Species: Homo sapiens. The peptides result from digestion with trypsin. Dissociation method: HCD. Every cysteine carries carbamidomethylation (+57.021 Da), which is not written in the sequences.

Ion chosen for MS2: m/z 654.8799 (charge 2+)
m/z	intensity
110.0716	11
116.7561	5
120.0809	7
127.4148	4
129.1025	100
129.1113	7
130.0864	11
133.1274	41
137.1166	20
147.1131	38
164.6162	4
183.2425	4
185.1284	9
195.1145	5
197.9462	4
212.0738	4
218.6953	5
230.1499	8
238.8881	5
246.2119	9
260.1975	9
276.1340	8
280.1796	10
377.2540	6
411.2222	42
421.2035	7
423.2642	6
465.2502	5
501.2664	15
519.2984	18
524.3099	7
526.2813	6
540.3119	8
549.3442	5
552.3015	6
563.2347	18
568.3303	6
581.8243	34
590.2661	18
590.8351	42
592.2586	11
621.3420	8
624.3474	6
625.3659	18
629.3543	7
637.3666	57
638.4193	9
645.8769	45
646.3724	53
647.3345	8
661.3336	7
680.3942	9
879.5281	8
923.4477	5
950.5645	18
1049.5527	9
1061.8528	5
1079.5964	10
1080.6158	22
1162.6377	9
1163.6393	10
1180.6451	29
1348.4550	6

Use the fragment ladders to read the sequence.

The precursor is at m/z 654.8799, its charge is 2+, and its neutral mass is 1307.745 Da.

y ladder, starting at 19.018 for water plus a proton, read from the C-terminus:
y1 147.1131: +128.0953 = K
y2 260.1975: +113.0844 = L/I
y3 423.2642: +163.0667 = Y
y4 552.3015: +129.0373 = E
y5 680.3942: +128.0927 = K
y7 879.5281: +199.1339 = a gap that could be A + K
y8 950.5645: +71.0364 = A
y9 1079.5964: +129.0319 = E
y10 1180.6451: +101.0487 = T
From: last y ion; to: whole peptide (MH+); difference: 128.11 = K

The b series is read from the N-terminus and starts from a proton (1.007):
b2 230.1499: +229.1426 = a gap that could be K + T
b? 501.2664: +271.1165 = a gap that could be D + R
b? 629.3543: +128.0879 = K
b? 1049.5527: +420.1984 = an unresolved gap
b? 1162.6377: +113.0850 = L/I
Delta (MH+ - H2O - last b): 128.10 = K

Given the precursor mass, the b ion at 501.2664 and the y ion at 879.5281 break bonds that are 71.03 apart: A

Spectrum assigned to KTEAAKKEYLK (calc. 1307.745 Da). The ladders do not distinguish L from I.

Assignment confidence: 0.99
Fragment annotation:
129.1025: y1-H2O
130.0864: y1-NH3
147.1131: y1
230.1499: b2
260.1975: y2
423.2642: y3
501.2664: b5
540.3119: y9++
552.3015: y4
581.8243: b10++
590.8351: y10++
629.3543: b6
645.8769: prec-H2O++
646.3724: prec-NH3++
680.3942: y5
879.5281: y7
950.5645: y8
1049.5527: b9
1079.5964: y9
1162.6377: b10
1163.6393: y10-NH3
1180.6451: y10